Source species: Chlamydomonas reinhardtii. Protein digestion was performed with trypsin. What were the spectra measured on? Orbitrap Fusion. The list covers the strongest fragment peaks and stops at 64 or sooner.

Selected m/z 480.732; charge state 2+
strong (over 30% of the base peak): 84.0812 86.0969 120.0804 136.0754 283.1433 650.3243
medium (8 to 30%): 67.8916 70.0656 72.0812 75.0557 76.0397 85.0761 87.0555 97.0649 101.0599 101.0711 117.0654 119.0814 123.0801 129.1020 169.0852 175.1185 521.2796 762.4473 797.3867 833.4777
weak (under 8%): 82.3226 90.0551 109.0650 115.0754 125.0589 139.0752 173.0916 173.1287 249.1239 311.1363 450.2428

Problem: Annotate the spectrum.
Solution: 101.07 -> immonium Q; 120.08 -> immonium F; 136.08 -> immonium Y; 175.12 -> y1; 283.14 -> a2; 311.14 -> b2; 450.24 -> y3; 521.28 -> y4; 650.32 -> y5; 797.39 -> y6

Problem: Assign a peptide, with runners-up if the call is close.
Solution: YFEAQFR
Assignment confidence: 0.99

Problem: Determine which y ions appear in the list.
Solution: y1, y3, y4, y5 and y6.

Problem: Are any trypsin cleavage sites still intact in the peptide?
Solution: Zero missed sites.

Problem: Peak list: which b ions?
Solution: b2.